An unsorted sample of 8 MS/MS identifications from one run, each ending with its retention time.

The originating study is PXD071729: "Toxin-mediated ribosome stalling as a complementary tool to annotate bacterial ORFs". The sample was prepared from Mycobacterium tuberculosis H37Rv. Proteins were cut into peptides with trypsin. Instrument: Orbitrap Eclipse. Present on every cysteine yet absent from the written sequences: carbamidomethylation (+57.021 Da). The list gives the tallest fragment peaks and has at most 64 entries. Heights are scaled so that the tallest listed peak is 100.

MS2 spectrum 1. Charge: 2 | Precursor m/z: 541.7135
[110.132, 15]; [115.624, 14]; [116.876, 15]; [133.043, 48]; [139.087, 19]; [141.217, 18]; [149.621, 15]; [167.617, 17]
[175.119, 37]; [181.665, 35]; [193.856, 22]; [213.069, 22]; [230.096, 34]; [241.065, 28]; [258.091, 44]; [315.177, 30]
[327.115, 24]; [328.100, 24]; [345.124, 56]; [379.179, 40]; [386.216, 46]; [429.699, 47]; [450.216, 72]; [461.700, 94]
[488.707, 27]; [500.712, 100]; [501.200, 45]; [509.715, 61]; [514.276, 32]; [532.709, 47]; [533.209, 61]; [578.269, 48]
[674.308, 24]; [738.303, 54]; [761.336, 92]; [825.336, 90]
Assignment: CPSCQAGM(ox)R
Confidence: very high, 99%
Not ruled out: -
Peaks accounted for:
| m/z | ion |
|---|---|
| 175.119 | y1 |
| 379.179 | y3 |
| 450.216 | y4 |
| 578.269 | y5 |
| 738.303 | y6 |
| 825.336 | y7 |
| 461.700 | y8++ |
| 258.091 | b2 |
| 345.124 | b3 |
| 315.177 | y3-CH4SO |
| 386.216 | y4-CH4SO |
| 514.276 | y5-CH4SO |
| 674.308 | y6-CH4SO |
| 761.336 | y7-CH4SO |
| 429.699 | y8-CH4SO++ |
| 327.115 | b3-H2O |
| 133.043 | a1 |
| 230.096 | a2 |
| 509.715 | prec-CH4SO++ |
| 532.709 | prec-H2O++ |
| 533.209 | prec-NH3++ |
Eluted at 19.3 min

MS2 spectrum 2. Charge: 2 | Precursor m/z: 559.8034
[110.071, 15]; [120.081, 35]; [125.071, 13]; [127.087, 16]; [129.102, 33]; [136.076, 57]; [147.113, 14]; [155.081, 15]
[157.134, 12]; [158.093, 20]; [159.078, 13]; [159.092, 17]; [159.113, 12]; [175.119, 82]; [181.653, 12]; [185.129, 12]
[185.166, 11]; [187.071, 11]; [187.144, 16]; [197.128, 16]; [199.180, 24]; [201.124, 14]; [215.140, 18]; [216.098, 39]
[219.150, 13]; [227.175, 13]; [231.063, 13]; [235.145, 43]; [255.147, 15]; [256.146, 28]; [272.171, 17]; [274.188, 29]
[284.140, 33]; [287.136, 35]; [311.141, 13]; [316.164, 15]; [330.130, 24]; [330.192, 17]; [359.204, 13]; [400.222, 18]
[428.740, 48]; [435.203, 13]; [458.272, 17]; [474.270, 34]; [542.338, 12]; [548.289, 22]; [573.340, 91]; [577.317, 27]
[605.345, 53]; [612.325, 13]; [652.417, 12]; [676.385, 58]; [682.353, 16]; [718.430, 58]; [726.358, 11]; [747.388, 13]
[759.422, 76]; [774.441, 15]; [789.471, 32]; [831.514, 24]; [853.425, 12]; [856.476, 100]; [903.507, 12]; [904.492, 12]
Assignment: VYPWVAEVR
Confidence: very high, 99%
Not ruled out: -
Peaks accounted for:
| m/z | ion |
|---|---|
| 175.119 | y1 |
| 274.188 | y2 |
| 474.270 | y4 |
| 573.340 | y5 |
| 759.422 | y6 |
| 856.476 | y7 |
| 428.740 | y7++ |
| 158.093 | y1-NH3 |
| 235.145 | a2 |
| 136.076 | imm(Y) |
| 159.092 | imm(W) |
Eluted at 89.7 min

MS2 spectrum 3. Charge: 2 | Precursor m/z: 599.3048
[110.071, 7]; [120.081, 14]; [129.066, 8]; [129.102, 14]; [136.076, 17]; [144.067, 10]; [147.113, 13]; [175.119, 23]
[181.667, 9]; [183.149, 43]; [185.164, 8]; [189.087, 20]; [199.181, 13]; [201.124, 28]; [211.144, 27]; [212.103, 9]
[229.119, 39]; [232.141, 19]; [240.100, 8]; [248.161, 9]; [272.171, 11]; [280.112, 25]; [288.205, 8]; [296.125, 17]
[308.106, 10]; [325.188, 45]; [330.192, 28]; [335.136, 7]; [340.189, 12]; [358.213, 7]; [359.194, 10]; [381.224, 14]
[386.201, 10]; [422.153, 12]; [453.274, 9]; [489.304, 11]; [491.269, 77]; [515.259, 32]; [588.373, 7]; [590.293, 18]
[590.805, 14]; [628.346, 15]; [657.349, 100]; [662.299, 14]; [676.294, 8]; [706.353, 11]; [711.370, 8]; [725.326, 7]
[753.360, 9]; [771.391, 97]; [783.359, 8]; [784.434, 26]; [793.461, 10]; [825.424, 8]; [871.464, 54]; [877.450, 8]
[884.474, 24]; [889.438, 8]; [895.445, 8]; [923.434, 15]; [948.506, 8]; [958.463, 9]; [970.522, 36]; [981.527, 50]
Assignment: DTPINPFHTR
Confidence: very high, 99%
Not ruled out: -
Peaks accounted for:
| m/z | ion |
|---|---|
| 175.119 | y1 |
| 657.349 | y5 |
| 771.391 | y6 |
| 386.201 | y6++ |
| 884.474 | y7 |
| 981.527 | y8 |
| 491.269 | y8++ |
| 296.125 | b3-H2O |
| 189.087 | a2 |
| 325.188 | PIN internal |
| 110.071 | imm(H) |
| 120.081 | imm(F) |
Eluted at 61.6 min

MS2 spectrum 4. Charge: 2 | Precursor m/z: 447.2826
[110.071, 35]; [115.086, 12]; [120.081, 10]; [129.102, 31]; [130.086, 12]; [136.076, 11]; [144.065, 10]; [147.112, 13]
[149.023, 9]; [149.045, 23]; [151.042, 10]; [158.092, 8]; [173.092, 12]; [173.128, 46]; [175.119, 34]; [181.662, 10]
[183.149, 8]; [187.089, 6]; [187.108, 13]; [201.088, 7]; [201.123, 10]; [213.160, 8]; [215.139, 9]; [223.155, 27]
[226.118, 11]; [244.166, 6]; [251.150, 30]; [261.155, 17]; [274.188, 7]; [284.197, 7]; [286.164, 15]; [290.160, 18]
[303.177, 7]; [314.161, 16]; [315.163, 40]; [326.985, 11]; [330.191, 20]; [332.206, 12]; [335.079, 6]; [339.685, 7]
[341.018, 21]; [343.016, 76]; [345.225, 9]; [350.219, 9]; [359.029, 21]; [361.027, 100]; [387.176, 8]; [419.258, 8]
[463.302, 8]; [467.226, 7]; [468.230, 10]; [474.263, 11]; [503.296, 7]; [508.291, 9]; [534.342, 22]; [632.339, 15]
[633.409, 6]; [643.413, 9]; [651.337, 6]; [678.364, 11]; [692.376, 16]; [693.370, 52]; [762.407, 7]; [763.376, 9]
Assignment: HLVLAVNK
Confidence: very high, 99%
Not ruled out: -
Peaks accounted for:
| m/z | ion |
|---|---|
| 147.112 | y1 |
| 261.155 | y2 |
| 643.413 | y6 |
| 251.150 | b2 |
| 350.219 | b3 |
| 463.302 | b4 |
| 534.342 | b5 |
| 633.409 | b6 |
| 129.102 | y1-H2O |
| 130.086 | y1-NH3 |
| 332.206 | b3-H2O |
| 223.155 | a2 |
| 110.071 | imm(H) |
Eluted at 45.2 min

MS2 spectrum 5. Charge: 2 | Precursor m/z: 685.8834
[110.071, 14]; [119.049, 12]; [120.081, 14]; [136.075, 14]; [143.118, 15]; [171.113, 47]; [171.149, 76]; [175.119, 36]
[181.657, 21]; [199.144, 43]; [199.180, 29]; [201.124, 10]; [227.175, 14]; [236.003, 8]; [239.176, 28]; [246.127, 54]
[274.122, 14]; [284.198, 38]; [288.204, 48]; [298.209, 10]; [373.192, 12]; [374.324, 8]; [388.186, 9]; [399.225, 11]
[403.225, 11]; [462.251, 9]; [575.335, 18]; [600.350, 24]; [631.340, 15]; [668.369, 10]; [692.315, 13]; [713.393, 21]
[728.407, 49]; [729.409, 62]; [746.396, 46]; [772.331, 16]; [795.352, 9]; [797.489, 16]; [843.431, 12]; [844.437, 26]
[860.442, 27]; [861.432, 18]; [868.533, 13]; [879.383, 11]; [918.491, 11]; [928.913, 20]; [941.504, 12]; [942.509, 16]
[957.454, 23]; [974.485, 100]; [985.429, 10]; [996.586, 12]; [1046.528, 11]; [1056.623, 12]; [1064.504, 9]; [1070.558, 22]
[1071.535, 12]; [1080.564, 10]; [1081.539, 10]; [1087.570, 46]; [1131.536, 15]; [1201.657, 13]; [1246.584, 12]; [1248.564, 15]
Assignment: VALINNGNLGMVR
Confidence: very high, 99%
Not ruled out: -
Peaks accounted for:
| m/z | ion |
|---|---|
| 175.119 | y1 |
| 462.251 | y4 |
| 575.335 | y5 |
| 746.396 | y7 |
| 860.442 | y8 |
| 974.485 | y9 |
| 1087.570 | y10 |
| 171.113 | b2 |
| 284.198 | b3 |
| 957.454 | y9-NH3 |
| 143.118 | a2 |
Eluted at 86.5 min

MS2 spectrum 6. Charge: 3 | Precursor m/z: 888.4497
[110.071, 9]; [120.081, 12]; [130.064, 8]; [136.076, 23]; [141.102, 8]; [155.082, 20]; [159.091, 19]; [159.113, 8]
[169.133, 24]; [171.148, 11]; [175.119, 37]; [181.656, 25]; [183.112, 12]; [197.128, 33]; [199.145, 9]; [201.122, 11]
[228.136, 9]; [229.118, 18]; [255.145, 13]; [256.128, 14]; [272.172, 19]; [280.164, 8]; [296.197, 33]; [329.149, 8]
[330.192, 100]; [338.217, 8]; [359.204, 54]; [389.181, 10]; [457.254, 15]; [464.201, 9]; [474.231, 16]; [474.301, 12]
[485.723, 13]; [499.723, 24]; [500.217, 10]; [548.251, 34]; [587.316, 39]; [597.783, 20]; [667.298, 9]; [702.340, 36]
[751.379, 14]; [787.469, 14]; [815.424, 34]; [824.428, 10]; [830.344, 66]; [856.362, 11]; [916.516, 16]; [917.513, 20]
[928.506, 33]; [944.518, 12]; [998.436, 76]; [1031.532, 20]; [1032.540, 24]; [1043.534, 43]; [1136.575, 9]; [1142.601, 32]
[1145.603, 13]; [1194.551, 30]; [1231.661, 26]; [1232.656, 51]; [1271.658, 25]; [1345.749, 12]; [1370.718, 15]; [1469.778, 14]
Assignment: YAASHDGQPAPVVVEVDLLDLDSPR
Confidence: very high, 99%
Not ruled out: -
Peaks accounted for:
| m/z | ion |
|---|---|
| 175.119 | y1 |
| 272.172 | y2 |
| 359.204 | y3 |
| 474.231 | y4 |
| 587.316 | y5 |
| 702.340 | y6 |
| 815.424 | y7 |
| 928.506 | y8 |
| 1043.534 | y9 |
| 1142.601 | y10 |
| 1271.658 | y11 |
| 1370.718 | y12 |
| 1469.778 | y13 |
| 917.513 | y17++ |
| 830.344 | b8 |
| 464.201 | b9++ |
| 998.436 | b10 |
| 499.723 | b10++ |
| 548.251 | b11++ |
| 1194.551 | b12 |
| 597.783 | b12++ |
| 255.145 | y2-NH3 |
| 169.133 | PV-CO internal |
| 171.148 | VV-CO internal |
| 197.128 | PV internal |
| 199.145 | VV internal |
| 201.122 | VE-CO internal |
| 229.118 | VE internal |
| 296.197 | PVV internal |
| 110.071 | imm(H) |
| 136.076 | imm(Y) |
Eluted at 109.6 min

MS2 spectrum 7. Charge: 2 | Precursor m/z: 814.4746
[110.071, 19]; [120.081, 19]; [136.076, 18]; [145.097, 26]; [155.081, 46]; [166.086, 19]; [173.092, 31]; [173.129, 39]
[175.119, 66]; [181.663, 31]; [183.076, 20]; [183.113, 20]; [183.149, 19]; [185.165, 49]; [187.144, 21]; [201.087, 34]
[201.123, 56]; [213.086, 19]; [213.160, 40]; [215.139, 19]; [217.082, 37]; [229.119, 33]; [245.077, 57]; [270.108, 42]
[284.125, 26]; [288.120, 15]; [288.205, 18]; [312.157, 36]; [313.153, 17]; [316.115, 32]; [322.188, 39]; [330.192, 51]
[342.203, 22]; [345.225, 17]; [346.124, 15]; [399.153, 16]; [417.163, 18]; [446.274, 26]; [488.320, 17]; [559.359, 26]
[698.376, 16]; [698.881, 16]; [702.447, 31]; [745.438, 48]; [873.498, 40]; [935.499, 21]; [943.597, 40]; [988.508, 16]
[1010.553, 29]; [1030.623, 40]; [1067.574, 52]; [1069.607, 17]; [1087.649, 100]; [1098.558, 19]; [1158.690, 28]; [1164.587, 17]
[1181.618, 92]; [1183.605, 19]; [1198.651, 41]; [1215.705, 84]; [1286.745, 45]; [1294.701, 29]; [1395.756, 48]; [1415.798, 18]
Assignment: VLEAGAGSGALTLSLLR
Confidence: very high, 99%
Not ruled out: -
Peaks accounted for:
| m/z | ion |
|---|---|
| 175.119 | y1 |
| 288.205 | y2 |
| 488.320 | y4 |
| 702.447 | y6 |
| 943.597 | y9 |
| 1030.623 | y10 |
| 1087.649 | y11 |
| 1158.690 | y12 |
| 1215.705 | y13 |
| 1286.745 | y14 |
| 1415.798 | y15 |
| 213.160 | b2 |
| 342.203 | b3 |
| 185.165 | a2 |
Likely interfering peptide: ATDEAETVEVTINGHQWLTGLR/3 at m/z 814.08, with b2 173.092, b3 288.120, y3 345.225, b4 417.163, y4 446.274, y5 559.359, y6 745.438, y7 873.498, y8 1010.553, y9 1067.574, y10 1181.618, y11 1294.701, y12 1395.756
Eluted at 105.0 min

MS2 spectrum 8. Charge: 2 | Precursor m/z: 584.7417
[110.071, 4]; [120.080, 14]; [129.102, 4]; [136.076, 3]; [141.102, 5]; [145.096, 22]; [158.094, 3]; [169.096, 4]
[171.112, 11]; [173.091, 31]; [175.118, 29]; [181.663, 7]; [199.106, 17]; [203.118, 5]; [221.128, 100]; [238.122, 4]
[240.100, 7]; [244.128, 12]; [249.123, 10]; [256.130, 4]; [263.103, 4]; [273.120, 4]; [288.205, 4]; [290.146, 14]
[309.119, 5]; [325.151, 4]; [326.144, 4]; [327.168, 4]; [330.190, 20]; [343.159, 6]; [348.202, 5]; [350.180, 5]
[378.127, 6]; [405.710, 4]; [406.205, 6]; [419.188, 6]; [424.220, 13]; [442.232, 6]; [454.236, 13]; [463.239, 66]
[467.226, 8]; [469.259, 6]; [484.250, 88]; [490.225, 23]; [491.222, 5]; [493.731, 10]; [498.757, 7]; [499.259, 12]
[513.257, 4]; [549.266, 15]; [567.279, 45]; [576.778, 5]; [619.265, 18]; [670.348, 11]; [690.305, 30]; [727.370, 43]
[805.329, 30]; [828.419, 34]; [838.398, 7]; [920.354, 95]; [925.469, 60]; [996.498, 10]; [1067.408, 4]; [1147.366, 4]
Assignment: TFDDAEAEDR
Confidence: very high, 99%
Not ruled out: -
Peaks accounted for:
| m/z | ion |
|---|---|
| 175.118 | y1 |
| 290.146 | y2 |
| 419.188 | y3 |
| 490.225 | y4 |
| 619.265 | y5 |
| 690.305 | y6 |
| 805.329 | y7 |
| 920.354 | y8 |
| 249.123 | b2 |
| 158.094 | y1-NH3 |
| 273.120 | y2-NH3 |
| 221.128 | a2 |
| 378.127 | FDD internal |
| 120.080 | imm(F) |
Likely interfering peptide: TAAPTGSVPPDR/2 at m/z 584.80, with b2 173.091, b3 244.128, y4 484.250, y6 670.348, y7 727.370, y8 828.419, y9 925.469
Eluted at 34.5 min